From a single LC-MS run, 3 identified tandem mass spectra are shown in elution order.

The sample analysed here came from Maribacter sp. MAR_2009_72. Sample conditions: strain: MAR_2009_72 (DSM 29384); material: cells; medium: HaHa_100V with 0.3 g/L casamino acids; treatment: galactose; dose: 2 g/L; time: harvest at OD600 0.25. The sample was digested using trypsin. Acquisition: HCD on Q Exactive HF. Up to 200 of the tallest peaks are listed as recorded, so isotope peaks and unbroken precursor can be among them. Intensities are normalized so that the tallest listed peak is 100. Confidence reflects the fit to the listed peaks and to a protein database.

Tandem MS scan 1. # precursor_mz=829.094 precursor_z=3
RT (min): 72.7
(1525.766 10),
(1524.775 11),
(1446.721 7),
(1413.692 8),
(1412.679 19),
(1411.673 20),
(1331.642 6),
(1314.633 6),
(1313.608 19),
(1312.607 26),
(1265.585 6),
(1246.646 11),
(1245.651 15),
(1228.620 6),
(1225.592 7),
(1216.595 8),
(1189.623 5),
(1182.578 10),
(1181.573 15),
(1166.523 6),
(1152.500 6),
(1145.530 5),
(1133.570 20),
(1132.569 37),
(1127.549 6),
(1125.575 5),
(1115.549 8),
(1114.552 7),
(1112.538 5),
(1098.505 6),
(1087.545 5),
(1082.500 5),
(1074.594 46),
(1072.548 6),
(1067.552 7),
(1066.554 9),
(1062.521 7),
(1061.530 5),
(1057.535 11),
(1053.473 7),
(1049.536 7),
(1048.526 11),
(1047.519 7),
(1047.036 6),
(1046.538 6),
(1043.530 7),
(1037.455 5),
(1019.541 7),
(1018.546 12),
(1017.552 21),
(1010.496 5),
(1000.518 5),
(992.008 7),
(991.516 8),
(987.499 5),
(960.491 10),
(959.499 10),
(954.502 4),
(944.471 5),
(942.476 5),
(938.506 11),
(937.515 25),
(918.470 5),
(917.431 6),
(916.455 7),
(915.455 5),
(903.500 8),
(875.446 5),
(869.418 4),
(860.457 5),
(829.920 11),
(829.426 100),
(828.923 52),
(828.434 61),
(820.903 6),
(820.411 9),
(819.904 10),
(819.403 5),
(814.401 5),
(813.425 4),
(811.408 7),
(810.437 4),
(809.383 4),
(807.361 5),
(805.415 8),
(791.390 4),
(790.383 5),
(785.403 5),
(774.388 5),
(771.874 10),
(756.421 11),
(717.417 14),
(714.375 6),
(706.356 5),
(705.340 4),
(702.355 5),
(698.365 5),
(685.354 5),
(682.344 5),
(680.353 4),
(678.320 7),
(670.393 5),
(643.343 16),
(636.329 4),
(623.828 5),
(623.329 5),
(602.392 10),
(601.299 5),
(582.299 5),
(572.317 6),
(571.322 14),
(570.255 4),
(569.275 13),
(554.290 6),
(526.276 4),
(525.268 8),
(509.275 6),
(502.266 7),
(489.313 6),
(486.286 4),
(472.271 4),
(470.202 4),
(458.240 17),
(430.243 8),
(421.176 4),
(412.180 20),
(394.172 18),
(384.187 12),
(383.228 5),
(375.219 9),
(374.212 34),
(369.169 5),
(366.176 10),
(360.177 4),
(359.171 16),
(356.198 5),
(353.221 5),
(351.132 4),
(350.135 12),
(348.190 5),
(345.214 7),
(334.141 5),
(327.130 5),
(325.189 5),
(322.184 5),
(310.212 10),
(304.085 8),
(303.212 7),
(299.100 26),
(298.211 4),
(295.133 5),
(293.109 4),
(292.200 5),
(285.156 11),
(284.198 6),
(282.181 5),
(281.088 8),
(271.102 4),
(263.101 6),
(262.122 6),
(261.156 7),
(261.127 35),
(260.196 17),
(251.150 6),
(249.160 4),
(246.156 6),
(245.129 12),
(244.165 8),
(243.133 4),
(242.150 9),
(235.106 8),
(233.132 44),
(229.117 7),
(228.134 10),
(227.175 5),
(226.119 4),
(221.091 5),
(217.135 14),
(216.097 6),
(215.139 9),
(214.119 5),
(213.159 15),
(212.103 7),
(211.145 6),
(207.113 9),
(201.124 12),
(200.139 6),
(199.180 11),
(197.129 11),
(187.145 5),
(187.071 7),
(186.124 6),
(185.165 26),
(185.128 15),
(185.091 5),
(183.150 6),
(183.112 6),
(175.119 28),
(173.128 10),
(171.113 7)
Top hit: M[+15.9949]LLQPFNVLVMDEPTNHLDIK with an M+2 precursor
ID confidence: near certain, 98%
Fragment assignments: 260.20 (y2+); 937.52 (y8+); 1066.55 (y9+); 1181.57 (y10+); 1312.61 (y11+); 1411.67 (y12+); 706.36 (y12++); 1524.78 (y13+); 991.52 (y17++); 261.13 (b2+); 374.21 (b3+); 502.27 (b4+); 959.50 (b8+); 1112.54 (b19++); 1048.53 (y9-H2O+); 525.27 (y9-NH3++); 1046.54 (y18-H2O++); 197.13 (b2-CH4SO+); 310.21 (b3-CH4SO+); 356.20 (b3-H2O+); 582.30 (b5-NH3+); 942.48 (b8-NH3+); 233.13 (a2+); 359.17 (PFN internal); 366.18 (HLD internal); 458.24 (PFNV internal); 571.32 (PFNVL internal); 670.39 (PFNVLV internal); 678.32 (PTNHLD internal); 360.18 (PFN internal isotope); 375.22 (b3+ isotope); 1047.04 (y18-H2O++ isotope); 1049.54 (y9-H2O+ isotope); 1067.55 (y9+ isotope); 1182.58 (y10+ isotope); 1313.61 (y11+ isotope); 1412.68 (y12+ isotope); 1413.69 (y12+ 2nd isotope); 1525.77 (y13+ isotope)

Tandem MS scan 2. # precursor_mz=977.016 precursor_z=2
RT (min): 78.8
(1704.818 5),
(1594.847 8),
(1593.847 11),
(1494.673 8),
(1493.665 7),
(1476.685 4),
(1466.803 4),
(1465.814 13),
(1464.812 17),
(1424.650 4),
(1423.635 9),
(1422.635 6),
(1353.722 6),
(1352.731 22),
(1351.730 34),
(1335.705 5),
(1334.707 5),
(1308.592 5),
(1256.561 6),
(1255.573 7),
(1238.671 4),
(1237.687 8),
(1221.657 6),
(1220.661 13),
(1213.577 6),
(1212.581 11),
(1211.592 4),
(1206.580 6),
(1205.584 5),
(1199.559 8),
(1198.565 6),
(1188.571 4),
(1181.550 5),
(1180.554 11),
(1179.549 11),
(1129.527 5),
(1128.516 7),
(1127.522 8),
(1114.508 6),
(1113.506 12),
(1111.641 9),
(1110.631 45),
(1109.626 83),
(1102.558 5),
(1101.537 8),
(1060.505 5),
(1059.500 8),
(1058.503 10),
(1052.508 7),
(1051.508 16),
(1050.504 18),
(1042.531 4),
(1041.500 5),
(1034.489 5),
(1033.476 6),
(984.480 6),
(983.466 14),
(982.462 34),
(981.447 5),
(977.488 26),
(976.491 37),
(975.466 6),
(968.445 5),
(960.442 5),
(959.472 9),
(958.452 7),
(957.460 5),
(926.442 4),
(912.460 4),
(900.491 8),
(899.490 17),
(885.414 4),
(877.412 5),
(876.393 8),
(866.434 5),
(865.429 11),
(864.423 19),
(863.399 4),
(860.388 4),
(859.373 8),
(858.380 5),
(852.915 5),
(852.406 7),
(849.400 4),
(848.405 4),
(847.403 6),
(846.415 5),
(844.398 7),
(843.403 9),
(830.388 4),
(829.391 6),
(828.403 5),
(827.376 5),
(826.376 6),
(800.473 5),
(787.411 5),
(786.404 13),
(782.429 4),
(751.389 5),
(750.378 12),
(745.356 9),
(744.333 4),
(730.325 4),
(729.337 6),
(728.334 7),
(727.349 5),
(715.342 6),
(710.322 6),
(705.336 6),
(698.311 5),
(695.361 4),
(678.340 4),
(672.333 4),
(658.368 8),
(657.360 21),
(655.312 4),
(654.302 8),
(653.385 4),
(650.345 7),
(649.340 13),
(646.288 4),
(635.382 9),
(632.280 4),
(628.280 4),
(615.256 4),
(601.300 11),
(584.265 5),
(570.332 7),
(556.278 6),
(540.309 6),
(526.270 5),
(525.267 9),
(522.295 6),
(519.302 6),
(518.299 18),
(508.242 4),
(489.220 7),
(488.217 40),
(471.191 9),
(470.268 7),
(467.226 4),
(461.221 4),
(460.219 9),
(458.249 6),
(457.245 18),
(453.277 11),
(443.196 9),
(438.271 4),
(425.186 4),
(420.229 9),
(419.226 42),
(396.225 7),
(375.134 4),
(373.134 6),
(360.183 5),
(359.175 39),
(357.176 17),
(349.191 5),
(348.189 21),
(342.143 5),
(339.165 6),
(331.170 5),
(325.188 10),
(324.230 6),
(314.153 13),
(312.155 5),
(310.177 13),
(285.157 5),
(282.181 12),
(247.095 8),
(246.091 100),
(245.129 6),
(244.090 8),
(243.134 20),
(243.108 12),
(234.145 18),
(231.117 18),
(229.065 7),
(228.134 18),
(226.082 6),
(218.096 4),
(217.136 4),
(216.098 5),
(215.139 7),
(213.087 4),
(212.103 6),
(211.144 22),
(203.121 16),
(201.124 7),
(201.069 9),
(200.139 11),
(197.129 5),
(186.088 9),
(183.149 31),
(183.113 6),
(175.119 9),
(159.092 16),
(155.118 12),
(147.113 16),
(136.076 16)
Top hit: MNIEINQPILESIFYK with an M+1 precursor
ID confidence: near certain, 99%
Fragment assignments: 147.11 (y1+); 310.18 (y2+); 457.25 (y3+); 570.33 (y4+); 657.36 (y5+); 786.40 (y6+); 899.49 (y7+); 1109.63 (y9+); 1237.69 (y10+); 1351.73 (y11+); 1464.81 (y12+); 1593.85 (y13+); 246.09 (b2+); 359.18 (b3+); 488.22 (b4+); 601.30 (b5+); 715.34 (b6+); 843.40 (b7+); 1220.66 (y10-NH3+); 1334.71 (y11-NH3+); 229.07 (b2-NH3+); 471.19 (b4-NH3+); 826.38 (b7-NH3+); 218.10 (a2+); 460.22 (a4+); 324.23 (PIL internal); 339.17 (NIE-H2O internal); 357.18 (NIE internal); 653.39 (PILESI internal); 136.08 (immonium Y); 247.10 (b2+ isotope); 458.25 (y3+ isotope); 461.22 (a4+ isotope); 489.22 (b4+ isotope); 658.37 (y5+ isotope); 787.41 (y6+ isotope); 827.38 (b7-NH3+ isotope); 900.49 (y7+ isotope); 1110.63 (y9+ isotope); 1111.64 (y9+ 2nd isotope); 1221.66 (y10-NH3+ isotope); 1335.71 (y11-NH3+ isotope); 1352.73 (y11+ isotope); 1465.81 (y12+ isotope); 1594.85 (y13+ isotope)

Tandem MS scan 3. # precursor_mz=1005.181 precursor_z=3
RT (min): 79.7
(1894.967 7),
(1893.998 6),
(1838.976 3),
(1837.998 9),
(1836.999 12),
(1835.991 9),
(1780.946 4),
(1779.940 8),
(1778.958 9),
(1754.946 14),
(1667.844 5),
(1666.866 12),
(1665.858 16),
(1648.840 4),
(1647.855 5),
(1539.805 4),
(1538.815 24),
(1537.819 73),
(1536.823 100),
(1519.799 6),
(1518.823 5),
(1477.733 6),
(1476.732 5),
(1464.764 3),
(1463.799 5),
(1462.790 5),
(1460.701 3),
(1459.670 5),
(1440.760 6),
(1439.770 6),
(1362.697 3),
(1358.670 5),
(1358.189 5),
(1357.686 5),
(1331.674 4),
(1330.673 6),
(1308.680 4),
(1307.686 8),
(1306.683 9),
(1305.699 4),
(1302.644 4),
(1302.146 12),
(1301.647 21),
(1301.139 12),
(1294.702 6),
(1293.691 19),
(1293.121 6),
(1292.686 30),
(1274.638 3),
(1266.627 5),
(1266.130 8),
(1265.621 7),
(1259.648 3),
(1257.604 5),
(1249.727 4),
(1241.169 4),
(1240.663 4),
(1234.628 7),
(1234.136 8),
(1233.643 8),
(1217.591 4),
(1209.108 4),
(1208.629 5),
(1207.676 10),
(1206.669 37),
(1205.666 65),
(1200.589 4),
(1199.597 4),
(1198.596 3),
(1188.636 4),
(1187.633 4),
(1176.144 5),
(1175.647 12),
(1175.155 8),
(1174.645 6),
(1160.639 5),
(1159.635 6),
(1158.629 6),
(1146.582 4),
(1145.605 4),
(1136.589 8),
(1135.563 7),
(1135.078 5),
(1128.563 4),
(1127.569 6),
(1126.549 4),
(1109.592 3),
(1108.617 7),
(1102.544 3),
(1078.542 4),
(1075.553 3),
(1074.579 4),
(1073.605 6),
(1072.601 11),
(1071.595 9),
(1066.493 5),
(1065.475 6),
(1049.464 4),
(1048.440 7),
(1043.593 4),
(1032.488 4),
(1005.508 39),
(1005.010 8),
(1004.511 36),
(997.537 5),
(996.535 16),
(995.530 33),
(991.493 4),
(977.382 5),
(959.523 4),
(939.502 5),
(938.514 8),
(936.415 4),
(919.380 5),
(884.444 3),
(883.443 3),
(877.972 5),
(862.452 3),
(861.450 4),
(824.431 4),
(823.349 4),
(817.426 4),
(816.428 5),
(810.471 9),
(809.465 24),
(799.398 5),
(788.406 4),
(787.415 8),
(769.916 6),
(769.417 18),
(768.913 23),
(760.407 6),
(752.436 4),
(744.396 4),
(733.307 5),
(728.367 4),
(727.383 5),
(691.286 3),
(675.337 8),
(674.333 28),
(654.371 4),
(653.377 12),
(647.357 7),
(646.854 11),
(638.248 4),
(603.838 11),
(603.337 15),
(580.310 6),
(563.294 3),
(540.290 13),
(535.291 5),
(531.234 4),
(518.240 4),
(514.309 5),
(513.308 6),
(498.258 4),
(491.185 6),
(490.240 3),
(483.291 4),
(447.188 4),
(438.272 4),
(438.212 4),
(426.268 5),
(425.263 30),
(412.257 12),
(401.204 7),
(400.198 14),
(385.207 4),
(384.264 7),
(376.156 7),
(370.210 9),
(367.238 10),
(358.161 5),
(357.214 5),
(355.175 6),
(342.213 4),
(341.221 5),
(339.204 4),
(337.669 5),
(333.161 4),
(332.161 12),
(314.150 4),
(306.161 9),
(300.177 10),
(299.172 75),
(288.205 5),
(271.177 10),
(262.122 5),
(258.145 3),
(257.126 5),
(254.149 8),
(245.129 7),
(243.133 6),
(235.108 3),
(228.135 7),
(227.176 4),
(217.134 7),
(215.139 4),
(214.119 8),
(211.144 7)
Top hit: ANLIANFNNFDLEPFSPLGEGVIDHIR with an M+1 precursor
ID confidence: near certain, 99%
Fragment assignments: 288.21 (y2+); 425.26 (y3+); 540.29 (y4+); 653.38 (y5+); 752.44 (y6+); 809.47 (y7+); 938.51 (y8+); 995.53 (y9+); 1108.62 (y10+); 1205.67 (y11+); 603.34 (y11++); 1292.69 (y12+); 646.85 (y12++); 1439.77 (y13+); 1536.82 (y14+); 768.91 (y14++); 1665.86 (y15+); 1778.96 (y16+); 1135.08 (y20++); 1265.62 (y22++); 1301.14 (y23++); 1357.69 (y24++); 299.17 (b3+); 412.26 (b4+); 483.29 (b5+); 1476.73 (b13+); 1188.64 (y11-NH3+); 1518.82 (y14-H2O+); 1519.80 (y14-NH3+); 760.41 (y14-NH3++); 1647.86 (y15-H2O+); 824.43 (y15-H2O++); 1126.55 (y20-NH3++); 1199.60 (y21-H2O++); 580.31 (b6-NH3+); 727.38 (b7-NH3+); 1102.54 (b10-NH3+); 271.18 (a3+); 384.26 (a4+); 211.14 (PL internal); 215.14 (LE-CO internal); 217.13 (PF-CO internal); 227.18 (LI internal); 228.14 (NL internal); 235.11 (FS internal); 243.13 (LE internal); 245.13 (PF internal); 262.12 (NF internal); 314.15 (PFS-H2O internal); 332.16 (PFS internal); 341.22 (NLI internal); 358.16 (DLE internal); 385.21 (GVID internal); 300.18 (b3+ isotope); 426.27 (y3+ isotope); 603.84 (y11++ isotope); 647.36 (y12++ isotope); 769.42 (y14++ isotope); 769.92 (y14++ 2nd isotope); 810.47 (y7+ isotope); 996.54 (y9+ isotope); 997.54 (y9+ 2nd isotope); 1206.67 (y11+ isotope); 1207.68 (y11+ 2nd isotope); 1266.13 (y22++ isotope); 1266.63 (y22++ 2nd isotope); 1293.69 (y12+ isotope); 1294.70 (y12+ 2nd isotope); 1301.65 (y23++ isotope); 1302.15 (y23++ 2nd isotope); 1302.64 (y23++ 3rd isotope); 1358.19 (y24++ isotope); 1440.76 (y13+ isotope); 1477.73 (b13+ isotope); 1537.82 (y14+ isotope); 1538.82 (y14+ 2nd isotope); 1666.87 (y15+ isotope)